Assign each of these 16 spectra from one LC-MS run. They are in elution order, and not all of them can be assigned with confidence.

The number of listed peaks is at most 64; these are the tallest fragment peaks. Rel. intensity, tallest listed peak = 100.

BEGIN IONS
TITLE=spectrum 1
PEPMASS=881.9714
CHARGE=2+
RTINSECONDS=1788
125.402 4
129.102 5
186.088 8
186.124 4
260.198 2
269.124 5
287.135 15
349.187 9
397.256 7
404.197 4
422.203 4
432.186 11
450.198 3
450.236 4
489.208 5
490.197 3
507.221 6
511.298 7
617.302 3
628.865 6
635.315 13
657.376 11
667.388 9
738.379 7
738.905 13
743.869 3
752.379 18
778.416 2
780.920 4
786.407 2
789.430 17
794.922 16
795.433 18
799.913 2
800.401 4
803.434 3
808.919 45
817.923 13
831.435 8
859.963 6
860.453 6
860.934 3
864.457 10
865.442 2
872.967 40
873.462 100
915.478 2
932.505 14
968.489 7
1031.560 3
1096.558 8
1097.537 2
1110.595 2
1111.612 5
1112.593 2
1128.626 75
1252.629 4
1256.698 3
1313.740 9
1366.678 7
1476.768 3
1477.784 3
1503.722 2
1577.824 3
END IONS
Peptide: GQTYGKPVHQGVNHLK
Confidence: 0.99
Annotated peaks: y2 = 260.198 | y3 = 397.256 | y4 = 511.298 | y6 = 667.388 | y8 = 932.505 | y10 = 1128.626 | y11^2+ = 628.865 | y12 = 1313.740 | y12^2+ = 657.376 | y13^2+ = 738.905 | y14^2+ = 789.430 | b2 = 186.088 | b3 = 287.135 | b4 = 450.198 | b5 = 507.221 | b6 = 635.315 | b8 = 831.435 | b9 = 968.489 | b10 = 1096.558 | b12 = 1252.629 | b13 = 1366.678 | b14^2+ = 752.379 | b15^2+ = 808.919 | y1-18 = 129.102 | y7-17 = 778.416 | y8-17 = 915.478 | y10-17 = 1111.612 | y14-17^2+ = 780.920 | b3-18 = 269.124 | b4-18 = 432.186 | b5-18 = 489.208 | b5-17 = 490.197 | b6-18 = 617.302 | b14-17^2+ = 743.869 | b15-18^2+ = 799.913 | b15-17^2+ = 800.401 | a4 = 422.203 | prec-18^2+ = 872.967 | prec-17^2+ = 873.462 | internal-GK = 186.124 | internal-YGK = 349.187 | internal-TYGK = 450.236

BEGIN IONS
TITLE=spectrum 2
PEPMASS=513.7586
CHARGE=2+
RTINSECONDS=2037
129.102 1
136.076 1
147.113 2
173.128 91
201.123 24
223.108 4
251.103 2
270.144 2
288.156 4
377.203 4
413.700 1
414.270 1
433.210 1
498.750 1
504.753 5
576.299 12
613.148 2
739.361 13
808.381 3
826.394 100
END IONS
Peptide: SISYAQTEK
Confidence: 0.99
Annotated peaks: y1 = 147.113 | y3 = 377.203 | y5 = 576.299 | y6 = 739.361 | y7 = 826.394 | y7^2+ = 413.700 | b2 = 201.123 | b3 = 288.156 | y1-18 = 129.102 | y7-18 = 808.381 | b3-18 = 270.144 | b4-18 = 433.210 | a2 = 173.128 | prec-18^2+ = 504.753 | internal-SY-28 = 223.108 | internal-SY = 251.103 | immonium Y = 136.076

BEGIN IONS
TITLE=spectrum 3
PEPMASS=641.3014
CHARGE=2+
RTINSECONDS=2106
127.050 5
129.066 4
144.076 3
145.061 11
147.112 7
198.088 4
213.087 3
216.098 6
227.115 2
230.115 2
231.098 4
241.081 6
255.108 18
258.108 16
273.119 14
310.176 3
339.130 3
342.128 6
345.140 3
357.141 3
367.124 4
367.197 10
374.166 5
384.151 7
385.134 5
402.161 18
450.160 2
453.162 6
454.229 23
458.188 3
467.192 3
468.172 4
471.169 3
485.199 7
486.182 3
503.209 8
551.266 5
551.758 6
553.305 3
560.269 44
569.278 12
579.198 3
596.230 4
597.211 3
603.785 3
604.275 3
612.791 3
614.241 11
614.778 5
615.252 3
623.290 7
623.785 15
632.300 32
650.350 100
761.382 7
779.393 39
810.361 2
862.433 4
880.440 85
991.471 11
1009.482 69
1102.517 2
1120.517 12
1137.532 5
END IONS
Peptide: GSQETEPVSGYK
Confidence: 0.99
Annotated peaks: y1 = 147.112 | y2 = 310.176 | y3 = 367.197 | y4 = 454.229 | y6 = 650.350 | y7 = 779.393 | y8 = 880.440 | y9 = 1009.482 | y10 = 1137.532 | y10^2+ = 569.278 | y11^2+ = 612.791 | b2 = 145.061 | b3 = 273.119 | b4 = 402.161 | b5 = 503.209 | y7-18 = 761.382 | y8-18 = 862.433 | y9-18 = 991.471 | y10-17 = 1120.517 | y10-18^2+ = 560.269 | y11-18^2+ = 603.785 | y11-17^2+ = 604.275 | b2-18 = 127.050 | b3-18 = 255.108 | b4-18 = 384.151 | b4-17 = 385.134 | b5-18 = 485.199 | b5-17 = 486.182 | b6-18 = 614.241 | b8-18 = 810.361 | a4 = 374.166 | prec-18^2+ = 632.300 | internal-SQ-18 = 198.088 | internal-ET-18 = 213.087 | internal-SQ = 216.098 | internal-QE-28 = 230.115 | internal-ET = 231.098 | internal-QE = 258.108 | internal-SQE = 345.140

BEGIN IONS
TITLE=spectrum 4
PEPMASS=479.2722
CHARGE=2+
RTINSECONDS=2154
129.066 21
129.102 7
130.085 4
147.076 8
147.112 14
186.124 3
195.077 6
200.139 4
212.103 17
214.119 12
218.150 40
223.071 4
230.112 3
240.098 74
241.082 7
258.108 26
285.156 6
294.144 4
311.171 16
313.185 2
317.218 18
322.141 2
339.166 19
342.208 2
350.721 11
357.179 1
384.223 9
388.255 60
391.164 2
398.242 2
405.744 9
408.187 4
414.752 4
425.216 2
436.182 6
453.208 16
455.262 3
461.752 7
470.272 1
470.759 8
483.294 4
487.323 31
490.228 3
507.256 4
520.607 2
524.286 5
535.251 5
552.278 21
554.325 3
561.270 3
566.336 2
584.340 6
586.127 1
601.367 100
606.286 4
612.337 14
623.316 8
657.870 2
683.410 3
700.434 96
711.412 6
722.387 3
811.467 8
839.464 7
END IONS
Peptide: EQVNVAVAK
Confidence: 0.99
Annotated peaks: y1 = 147.112 | y2 = 218.150 | y3 = 317.218 | y4 = 388.255 | y5 = 487.323 | y6 = 601.367 | y7 = 700.434 | y7^2+ = 350.721 | y8^2+ = 414.752 | b2 = 258.108 | b3 = 357.179 | y1-18 = 129.102 | y1-17 = 130.085 | y2-18 = 200.139 | y6-17 = 584.340 | y7-17 = 683.410 | y7-17^2+ = 342.208 | y8-17 = 811.467 | b2-18 = 240.098 | b2-17 = 241.082 | b3-18 = 339.166 | b4-18 = 453.208 | b5-18 = 552.278 | b6-18 = 623.316 | b7-18 = 722.387 | a2 = 230.112 | prec-17^2+ = 470.759 | internal-VN-28 = 186.124 | internal-VN = 214.119 | internal-NVA = 285.156 | internal-VNV = 313.185 | internal-VNVA = 384.223

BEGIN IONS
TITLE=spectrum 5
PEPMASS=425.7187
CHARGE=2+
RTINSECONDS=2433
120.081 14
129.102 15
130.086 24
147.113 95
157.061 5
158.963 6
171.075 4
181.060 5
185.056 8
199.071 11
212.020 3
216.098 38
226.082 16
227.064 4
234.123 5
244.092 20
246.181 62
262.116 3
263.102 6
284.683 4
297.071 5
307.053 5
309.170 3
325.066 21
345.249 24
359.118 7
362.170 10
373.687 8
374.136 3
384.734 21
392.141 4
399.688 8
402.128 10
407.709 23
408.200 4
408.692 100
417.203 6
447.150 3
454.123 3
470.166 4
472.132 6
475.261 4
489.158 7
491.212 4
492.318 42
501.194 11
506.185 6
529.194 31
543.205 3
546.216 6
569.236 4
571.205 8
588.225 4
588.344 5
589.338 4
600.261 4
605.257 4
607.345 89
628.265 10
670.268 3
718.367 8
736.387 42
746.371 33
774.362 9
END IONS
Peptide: NEDFVVK
Confidence: 0.99
Annotated peaks: y1 = 147.113 | y2 = 246.181 | y3 = 345.249 | y4 = 492.318 | y5 = 607.345 | y6 = 736.387 | b2 = 244.092 | b3 = 359.118 | b4 = 506.185 | b5 = 605.257 | y1-18 = 129.102 | y1-17 = 130.086 | y5-18 = 589.338 | b2-18 = 226.082 | b2-17 = 227.064 | b4-17 = 489.158 | b5-17 = 588.225 | a2 = 216.098 | prec-17^2+ = 417.203 | internal-DF = 263.102 | internal-DFV = 362.170 | internal-EDFV = 491.212 | immonium F = 120.081

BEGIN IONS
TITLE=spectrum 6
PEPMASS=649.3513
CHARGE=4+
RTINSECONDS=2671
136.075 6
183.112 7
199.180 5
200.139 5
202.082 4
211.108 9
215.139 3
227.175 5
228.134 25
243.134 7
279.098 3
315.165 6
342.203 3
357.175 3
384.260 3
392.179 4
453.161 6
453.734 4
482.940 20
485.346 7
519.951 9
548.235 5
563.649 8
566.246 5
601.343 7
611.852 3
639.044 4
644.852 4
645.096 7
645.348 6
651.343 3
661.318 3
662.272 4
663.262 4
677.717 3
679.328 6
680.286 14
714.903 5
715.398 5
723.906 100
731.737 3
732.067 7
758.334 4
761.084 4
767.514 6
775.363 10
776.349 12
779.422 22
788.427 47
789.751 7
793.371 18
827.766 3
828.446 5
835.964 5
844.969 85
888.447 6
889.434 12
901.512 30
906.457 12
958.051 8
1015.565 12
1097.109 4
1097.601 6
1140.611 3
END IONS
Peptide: LNSSYDLLIEPQSHETPGKPLKK
Confidence: 0.99
Annotated peaks: y4 = 485.346 | y7 = 767.514 | y7^2+ = 384.260 | y13^2+ = 723.906 | y13^3+ = 482.940 | y14^2+ = 788.427 | y15^2+ = 844.969 | y15^3+ = 563.649 | y16^2+ = 901.512 | y16^3+ = 601.343 | y17^2+ = 958.051 | y17^3+ = 639.044 | y18^2+ = 1015.565 | y19^2+ = 1097.109 | y19^3+ = 731.737 | y20^2+ = 1140.611 | y21^3+ = 789.751 | y22^3+ = 827.766 | b2 = 228.134 | b3 = 315.165 | b6 = 680.286 | b7 = 793.371 | b8 = 906.457 | y13-18^2+ = 714.903 | y13-17^2+ = 715.398 | y14-18^2+ = 779.422 | y15-18^2+ = 835.964 | b2-17 = 211.108 | b5-17 = 548.235 | b6-18 = 662.272 | b6-17 = 663.262 | b7-18 = 775.363 | b7-17 = 776.349 | b8-18 = 888.447 | b8-17 = 889.434 | a2 = 200.139 | prec-18^4+ = 644.852 | prec-17^4+ = 645.096 | internal-LL-28 = 199.180 | internal-NS = 202.082 | internal-IE-28 = 215.139 | internal-LL = 227.175 | internal-IE = 243.134 | internal-YD = 279.098 | internal-DLL = 342.203 | internal-YDL = 392.179 | internal-SSYD = 453.161 | immonium Y = 136.075 | prec-17^4+ iso1 = 645.348 | y19^3+ iso1 = 732.067 | y19^2+ iso1 = 1097.601

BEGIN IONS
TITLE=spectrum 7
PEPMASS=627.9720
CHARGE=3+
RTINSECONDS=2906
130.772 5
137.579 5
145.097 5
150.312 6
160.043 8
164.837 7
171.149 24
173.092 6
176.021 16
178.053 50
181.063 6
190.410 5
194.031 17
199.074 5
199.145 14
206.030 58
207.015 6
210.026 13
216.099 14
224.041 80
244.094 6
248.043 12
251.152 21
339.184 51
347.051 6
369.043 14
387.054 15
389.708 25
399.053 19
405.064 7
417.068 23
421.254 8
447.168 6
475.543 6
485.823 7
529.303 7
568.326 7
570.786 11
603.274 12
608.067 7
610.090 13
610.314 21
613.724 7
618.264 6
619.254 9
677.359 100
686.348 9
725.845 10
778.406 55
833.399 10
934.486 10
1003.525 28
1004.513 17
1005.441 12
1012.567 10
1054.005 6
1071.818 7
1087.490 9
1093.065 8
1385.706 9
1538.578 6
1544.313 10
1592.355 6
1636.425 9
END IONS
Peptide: VVSQC(+57.02)ASTDGVTPEYLR
Confidence: 0.90
Annotated peaks: y5 = 677.359 | y5^2+ = 339.184 | y6 = 778.406 | y6^2+ = 389.708 | y8 = 934.486 | b2 = 199.145 | b8 = 833.399 | b10 = 1005.441 | y13-18^2+ = 725.845 | b11-17 = 1087.490 | a2 = 171.149 | internal-SQC(+57.02)A = 447.168

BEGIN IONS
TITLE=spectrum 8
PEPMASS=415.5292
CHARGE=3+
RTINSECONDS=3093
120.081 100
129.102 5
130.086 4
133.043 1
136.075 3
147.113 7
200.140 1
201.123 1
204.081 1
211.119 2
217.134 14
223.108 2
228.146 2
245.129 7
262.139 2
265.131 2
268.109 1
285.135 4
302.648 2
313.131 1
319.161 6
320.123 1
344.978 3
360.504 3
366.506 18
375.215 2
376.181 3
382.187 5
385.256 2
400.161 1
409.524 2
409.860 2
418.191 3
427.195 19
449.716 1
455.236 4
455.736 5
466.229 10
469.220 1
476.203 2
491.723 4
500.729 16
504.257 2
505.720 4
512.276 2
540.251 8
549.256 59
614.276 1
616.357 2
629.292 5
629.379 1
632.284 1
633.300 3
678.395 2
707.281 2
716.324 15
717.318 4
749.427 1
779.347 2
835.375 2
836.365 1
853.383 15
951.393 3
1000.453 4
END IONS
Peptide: FPFHSYFGDK
Confidence: 0.99
Annotated peaks: y1 = 147.113 | y2 = 262.139 | y3 = 319.161 | y4 = 466.229 | y5 = 629.292 | y6 = 716.324 | y7 = 853.383 | y7^2+ = 427.195 | y7^3+ = 285.135 | y8 = 1000.453 | y8^2+ = 500.729 | y9^2+ = 549.256 | y9^3+ = 366.506 | b2 = 245.129 | b4^2+ = 265.131 | b6 = 779.347 | y1-18 = 129.102 | y1-17 = 130.086 | y7-18 = 835.375 | y7-18^2+ = 418.191 | y8-18^2+ = 491.723 | y9-18^2+ = 540.251 | a2 = 217.134 | prec-18^3+ = 409.524 | internal-FGD = 320.123 | internal-PFH = 382.187 | internal-PFHS = 469.220 | internal-PFHSY = 632.284 | immonium F = 120.081 | immonium Y = 136.075 | prec-18^3+ iso1 = 409.860

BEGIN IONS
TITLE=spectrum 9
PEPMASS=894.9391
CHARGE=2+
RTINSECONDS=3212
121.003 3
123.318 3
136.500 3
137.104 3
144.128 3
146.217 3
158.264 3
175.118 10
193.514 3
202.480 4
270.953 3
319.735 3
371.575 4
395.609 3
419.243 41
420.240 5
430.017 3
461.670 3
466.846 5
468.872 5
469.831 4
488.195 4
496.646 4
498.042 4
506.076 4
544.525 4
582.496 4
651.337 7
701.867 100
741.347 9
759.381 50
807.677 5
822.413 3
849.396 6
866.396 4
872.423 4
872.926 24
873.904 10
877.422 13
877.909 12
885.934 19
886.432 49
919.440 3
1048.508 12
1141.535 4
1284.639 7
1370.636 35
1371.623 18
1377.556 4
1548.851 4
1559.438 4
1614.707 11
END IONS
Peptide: GVDDTPRPGFVNDMLR
Confidence: 0.90
Annotated peaks: y1 = 175.118 | y3 = 419.243 | y9 = 1048.508 | y11^2+ = 651.337 | y12^2+ = 701.867 | y13^2+ = 759.381 | b5 = 488.195 | b7 = 741.347 | b11 = 1141.535 | b13 = 1370.636 | y11-17 = 1284.639 | b9-18 = 877.422 | prec-18^2+ = 885.934 | prec-17^2+ = 886.432

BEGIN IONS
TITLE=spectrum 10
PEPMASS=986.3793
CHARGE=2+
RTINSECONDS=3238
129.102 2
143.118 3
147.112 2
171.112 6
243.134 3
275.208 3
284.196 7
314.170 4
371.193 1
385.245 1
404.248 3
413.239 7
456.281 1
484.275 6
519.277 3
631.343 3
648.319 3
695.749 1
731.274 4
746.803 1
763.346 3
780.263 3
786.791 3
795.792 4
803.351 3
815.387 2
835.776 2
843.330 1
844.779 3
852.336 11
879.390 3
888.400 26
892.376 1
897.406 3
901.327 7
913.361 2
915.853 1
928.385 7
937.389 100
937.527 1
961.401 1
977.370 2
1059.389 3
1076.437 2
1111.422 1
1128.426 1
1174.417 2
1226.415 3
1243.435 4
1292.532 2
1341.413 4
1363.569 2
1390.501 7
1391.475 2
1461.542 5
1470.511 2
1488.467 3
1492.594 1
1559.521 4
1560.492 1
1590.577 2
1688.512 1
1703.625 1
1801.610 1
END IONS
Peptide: unidentified

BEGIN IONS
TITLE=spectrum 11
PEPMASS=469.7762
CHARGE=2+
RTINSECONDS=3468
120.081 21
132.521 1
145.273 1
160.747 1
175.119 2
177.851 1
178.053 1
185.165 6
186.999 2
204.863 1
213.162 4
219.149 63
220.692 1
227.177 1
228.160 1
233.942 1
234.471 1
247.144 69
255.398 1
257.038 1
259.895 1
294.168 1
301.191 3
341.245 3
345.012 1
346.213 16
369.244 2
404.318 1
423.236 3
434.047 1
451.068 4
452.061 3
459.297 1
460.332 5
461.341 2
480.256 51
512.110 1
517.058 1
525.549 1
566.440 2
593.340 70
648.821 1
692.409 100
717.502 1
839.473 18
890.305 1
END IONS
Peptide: VFVIGFTR
Confidence: 0.99
Annotated peaks: y1 = 175.119 | y3 = 423.236 | y4 = 480.256 | y5 = 593.340 | y6 = 692.409 | y7 = 839.473 | b2 = 247.144 | b3 = 346.213 | b4 = 459.297 | a2 = 219.149 | internal-VI-28 = 185.165 | internal-VI = 213.162 | immonium F = 120.081

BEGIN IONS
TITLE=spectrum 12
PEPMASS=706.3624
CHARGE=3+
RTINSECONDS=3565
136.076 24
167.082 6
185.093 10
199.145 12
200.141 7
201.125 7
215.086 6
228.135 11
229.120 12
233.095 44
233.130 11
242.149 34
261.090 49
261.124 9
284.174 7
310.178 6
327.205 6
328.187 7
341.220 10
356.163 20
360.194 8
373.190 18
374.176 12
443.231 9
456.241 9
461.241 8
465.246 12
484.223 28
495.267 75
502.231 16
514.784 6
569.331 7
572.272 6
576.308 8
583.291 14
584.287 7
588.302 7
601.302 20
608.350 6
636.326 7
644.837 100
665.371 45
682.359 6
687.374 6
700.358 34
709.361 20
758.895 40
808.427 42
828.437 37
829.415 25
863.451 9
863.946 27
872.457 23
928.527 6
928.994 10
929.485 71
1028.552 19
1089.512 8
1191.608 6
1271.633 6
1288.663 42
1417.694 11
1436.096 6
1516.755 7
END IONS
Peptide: EMLQVVEPYVTYGIPNHK
Confidence: 0.99
Annotated peaks: y2 = 284.174 | y4 = 495.267 | y5 = 608.350 | y6 = 665.371 | y7 = 828.437 | y8 = 929.485 | y8^2+ = 465.246 | y9 = 1028.552 | y9^2+ = 514.784 | y10 = 1191.608 | y11 = 1288.663 | y11^2+ = 644.837 | y12 = 1417.694 | y12^2+ = 709.361 | y13 = 1516.755 | y13^2+ = 758.895 | y14^2+ = 808.427 | y15^2+ = 872.457 | y16^2+ = 928.994 | b2 = 261.090 | b3 = 374.176 | b4 = 502.231 | b5 = 601.302 | b6 = 700.358 | b7 = 829.415 | b9 = 1089.512 | y8-18^2+ = 456.241 | y11-17^2+ = 636.326 | y15-18^2+ = 863.451 | y15-17^2+ = 863.946 | b3-18 = 356.163 | b4-18 = 484.223 | b5-18 = 583.291 | b6-18 = 682.359 | b11-18 = 1271.633 | a2 = 233.095 | internal-VV = 199.145 | internal-QV-28 = 200.141 | internal-VT = 201.125 | internal-QV = 228.135 | internal-VE = 229.120 | internal-PY-28 = 233.130 | internal-LQ = 242.149 | internal-PY = 261.124 | internal-VVE-18 = 310.178 | internal-QVV = 327.205 | internal-VVE = 328.187 | internal-LQV = 341.220 | internal-PYV = 360.194 | internal-MLQ = 373.190 | internal-PYVT = 461.241 | immonium Y = 136.076

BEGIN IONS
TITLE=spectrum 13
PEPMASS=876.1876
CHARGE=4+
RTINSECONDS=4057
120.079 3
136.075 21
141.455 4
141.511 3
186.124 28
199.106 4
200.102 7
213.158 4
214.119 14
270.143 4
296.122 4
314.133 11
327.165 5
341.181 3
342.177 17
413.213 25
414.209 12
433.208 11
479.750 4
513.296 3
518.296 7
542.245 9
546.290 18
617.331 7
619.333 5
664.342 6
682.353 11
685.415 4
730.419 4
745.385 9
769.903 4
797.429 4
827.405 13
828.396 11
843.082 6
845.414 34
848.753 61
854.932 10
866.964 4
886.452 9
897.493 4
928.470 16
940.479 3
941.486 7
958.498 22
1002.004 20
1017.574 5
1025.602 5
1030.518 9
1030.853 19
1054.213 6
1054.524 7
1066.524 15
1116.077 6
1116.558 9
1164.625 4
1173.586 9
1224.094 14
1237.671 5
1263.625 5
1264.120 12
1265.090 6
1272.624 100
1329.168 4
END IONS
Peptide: NVQAPATYIPTDVEFFDINEPDKPDLHFLR
Confidence: 0.99
Annotated peaks: y5 = 685.415 | y7 = 897.493 | y8^2+ = 513.296 | y10 = 1237.671 | y10^2+ = 619.333 | y13^2+ = 797.429 | y14^2+ = 854.932 | y15^2+ = 928.470 | y16^2+ = 1002.004 | y17^2+ = 1066.524 | y19^2+ = 1173.586 | y20^2+ = 1224.094 | y21^2+ = 1272.624 | y21^3+ = 848.753 | y22^2+ = 1329.168 | y22^3+ = 886.452 | y26^3+ = 1030.518 | b2 = 214.119 | b3 = 342.177 | b4 = 413.213 | b7 = 682.353 | b8 = 845.414 | b9 = 958.498 | y21-18^2+ = 1263.625 | y21-17^2+ = 1264.120 | b7-18 = 664.342 | b8-18 = 827.405 | b8-17 = 828.396 | b9-18 = 940.479 | a2 = 186.124 | internal-PT = 199.106 | internal-QA = 200.102 | internal-PAT = 270.143 | internal-PTD-18 = 296.122 | internal-PTD = 314.133 | internal-PDK = 341.181 | internal-PATY = 433.208 | internal-PTDVE = 542.245 | internal-PATYI = 546.290 | immonium F = 120.079 | immonium Y = 136.075 | y26^3+ iso1 = 1030.853

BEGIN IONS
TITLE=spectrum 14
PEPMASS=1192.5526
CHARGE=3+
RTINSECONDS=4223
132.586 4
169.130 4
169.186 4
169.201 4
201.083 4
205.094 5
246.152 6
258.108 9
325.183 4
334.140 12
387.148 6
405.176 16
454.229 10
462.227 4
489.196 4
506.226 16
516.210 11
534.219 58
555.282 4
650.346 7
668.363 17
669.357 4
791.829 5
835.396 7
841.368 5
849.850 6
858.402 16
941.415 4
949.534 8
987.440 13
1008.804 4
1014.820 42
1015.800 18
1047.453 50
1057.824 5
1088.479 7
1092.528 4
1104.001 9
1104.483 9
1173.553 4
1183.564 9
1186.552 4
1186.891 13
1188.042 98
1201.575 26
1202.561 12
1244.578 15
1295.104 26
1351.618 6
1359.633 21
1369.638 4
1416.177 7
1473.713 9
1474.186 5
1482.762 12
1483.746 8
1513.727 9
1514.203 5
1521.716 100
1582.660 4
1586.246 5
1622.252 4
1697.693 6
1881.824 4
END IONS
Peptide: FGEAEPNLETLPALPDAIDMDEDEKEMLSEAR
Confidence: 0.99
Annotated peaks: y2 = 246.152 | y4 = 462.227 | y7 = 835.396 | y9 = 1092.528 | y13 = 1582.660 | y13^2+ = 791.829 | y14 = 1697.693 | y16 = 1881.824 | y16^2+ = 941.415 | y18^2+ = 1047.453 | y19^2+ = 1104.001 | y21^2+ = 1188.042 | y22^2+ = 1244.578 | y23^2+ = 1295.104 | y24^2+ = 1359.633 | y25^2+ = 1416.177 | y27^2+ = 1521.716 | y28^2+ = 1586.246 | b2 = 205.094 | b3 = 334.140 | b4 = 405.176 | b5 = 534.219 | b8 = 858.402 | b9 = 987.440 | b10 = 1088.479 | b11 = 1201.575 | b13 = 1369.638 | b14 = 1482.762 | b5-18 = 516.210 | b8-17 = 841.368 | b11-18 = 1183.564 | a5 = 506.226 | prec-18^3+ = 1186.552 | prec-17^3+ = 1186.891 | internal-GEA = 258.108 | internal-GEAE = 387.148 | internal-EPNL = 454.229 | internal-PNLETL = 668.363

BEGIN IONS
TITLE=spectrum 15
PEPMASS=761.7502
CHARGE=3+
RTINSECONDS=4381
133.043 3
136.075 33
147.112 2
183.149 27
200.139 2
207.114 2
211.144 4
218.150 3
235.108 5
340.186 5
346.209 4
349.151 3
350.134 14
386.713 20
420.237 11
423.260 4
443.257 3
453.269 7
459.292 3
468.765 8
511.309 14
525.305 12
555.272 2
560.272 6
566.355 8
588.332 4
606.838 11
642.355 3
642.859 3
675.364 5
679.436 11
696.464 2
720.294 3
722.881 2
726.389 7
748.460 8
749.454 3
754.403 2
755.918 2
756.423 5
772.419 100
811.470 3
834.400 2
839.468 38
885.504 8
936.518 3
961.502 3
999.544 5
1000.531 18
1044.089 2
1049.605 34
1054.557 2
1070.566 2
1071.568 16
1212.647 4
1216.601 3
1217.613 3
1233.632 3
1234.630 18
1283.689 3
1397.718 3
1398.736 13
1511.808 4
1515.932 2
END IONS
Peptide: no peptide assigned
Several fragments fit a peptide of similar m/z: IPEIILC(+57.02)PIYANLPSELQAK/3 at m/z 761.42, with y1 = 147.112 | b2 = 211.144 | y2 = 218.150 | b3 = 340.186 | y3 = 346.209 | b4 = 453.269 | y4 = 459.292 | b5 = 566.355 | y5 = 588.332 | y6 = 675.364 | b6 = 679.436 | y7 = 772.419 | b7 = 839.468 | y8 = 885.504 | b8 = 936.518 | y9 = 999.544 | b9 = 1049.605

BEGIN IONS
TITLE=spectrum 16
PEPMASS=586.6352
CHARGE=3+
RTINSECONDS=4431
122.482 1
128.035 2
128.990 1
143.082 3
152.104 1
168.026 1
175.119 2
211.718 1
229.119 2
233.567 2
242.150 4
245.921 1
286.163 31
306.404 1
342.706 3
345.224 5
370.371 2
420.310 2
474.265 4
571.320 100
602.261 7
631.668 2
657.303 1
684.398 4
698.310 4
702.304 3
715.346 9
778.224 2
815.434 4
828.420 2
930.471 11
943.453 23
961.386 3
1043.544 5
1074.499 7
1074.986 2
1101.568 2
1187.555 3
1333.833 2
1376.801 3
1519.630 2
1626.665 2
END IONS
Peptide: AAVMNDILDMIPEGIR
Confidence: 0.99
Annotated peaks: y1 = 175.119 | y3 = 345.224 | y4 = 474.265 | y5 = 571.320 | y5^2+ = 286.163 | y6 = 684.398 | y6^2+ = 342.706 | y7 = 815.434 | y8 = 930.471 | y9 = 1043.544 | b2 = 143.082 | b3 = 242.150 | b6 = 602.261 | b7 = 715.346 | b8 = 828.420 | b9 = 943.453 | b10 = 1074.499 | b7-17 = 698.310 | internal-DI = 229.119

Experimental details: The material is from Schizosaccharomyces pombe. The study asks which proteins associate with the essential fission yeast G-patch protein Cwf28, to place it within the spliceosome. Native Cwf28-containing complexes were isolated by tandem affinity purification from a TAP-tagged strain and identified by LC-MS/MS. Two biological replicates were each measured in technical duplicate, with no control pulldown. Sample conditions: strain: h- cwf28-TAP::KanMX4; genotype: Cwf28 C-terminally TAP-tagged; material: tandem affinity purification eluate from cells; treatment: bait: Cwf28-TAP; medium: YE + 5S, 32 °C; extract: tandem affinity purification, tryptic digest. Enzyme used for proteolysis: trypsin. Acquisition details: instrument LTQ Orbitrap Elite, fragmentation HCD.